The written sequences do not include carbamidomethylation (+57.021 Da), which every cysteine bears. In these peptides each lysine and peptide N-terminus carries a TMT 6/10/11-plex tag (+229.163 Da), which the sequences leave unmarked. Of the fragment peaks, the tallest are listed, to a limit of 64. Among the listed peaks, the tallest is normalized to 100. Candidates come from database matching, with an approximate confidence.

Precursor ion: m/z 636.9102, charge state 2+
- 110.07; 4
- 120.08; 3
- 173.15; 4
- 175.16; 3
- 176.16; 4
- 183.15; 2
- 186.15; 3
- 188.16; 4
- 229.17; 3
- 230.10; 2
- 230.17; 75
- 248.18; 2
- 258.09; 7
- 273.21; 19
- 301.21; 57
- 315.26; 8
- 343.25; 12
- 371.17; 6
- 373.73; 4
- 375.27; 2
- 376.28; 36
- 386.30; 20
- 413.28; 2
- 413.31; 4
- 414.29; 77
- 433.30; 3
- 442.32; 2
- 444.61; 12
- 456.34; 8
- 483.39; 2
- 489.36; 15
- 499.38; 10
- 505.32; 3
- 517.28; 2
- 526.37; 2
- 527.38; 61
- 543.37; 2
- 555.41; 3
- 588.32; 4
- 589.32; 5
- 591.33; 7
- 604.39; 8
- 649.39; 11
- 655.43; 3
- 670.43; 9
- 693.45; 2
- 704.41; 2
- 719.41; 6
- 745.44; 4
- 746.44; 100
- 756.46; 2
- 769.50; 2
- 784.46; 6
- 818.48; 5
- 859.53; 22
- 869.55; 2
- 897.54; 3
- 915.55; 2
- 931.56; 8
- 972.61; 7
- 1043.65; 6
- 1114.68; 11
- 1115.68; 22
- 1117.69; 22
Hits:
1) AIIPCIK (prob. 0.50)
2) AILPCIK (prob. 0.50)
The sequence fits with Ile and with Leu.
Peak annotations, taking the likeliest candidate: {"376.28": "y1", "489.36": "y2", "649.39": "y3", "746.44": "y4", "373.73": "y4(2+)", "859.53": "y5", "972.61": "y6", "301.21": "b1", "414.29": "b2", "527.38": "b3", "784.46": "b5", "897.54": "b6", "273.21": "a1", "386.30": "a2", "499.38": "a3", "756.46": "a5", "869.55": "a6", "230.10": "int(PC-CO)", "258.09": "int(PC)", "371.17": "int(IPC)", "230.17": "tag ion"}

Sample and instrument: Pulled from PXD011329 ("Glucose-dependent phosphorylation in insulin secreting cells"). The biological material was derived from Rattus norvegicus. Experimental condition: strain: INS-1E; material: cell lysate; medium: Krebs-Ringer bicarbonate HEPES buffer; multiplexed conditions: high glucose 16.7 mM and low glucose 2.5 mM at 5, 30 and 60 min. Protein digestion was performed with trypsin. Instrument used: LTQ Orbitrap Elite.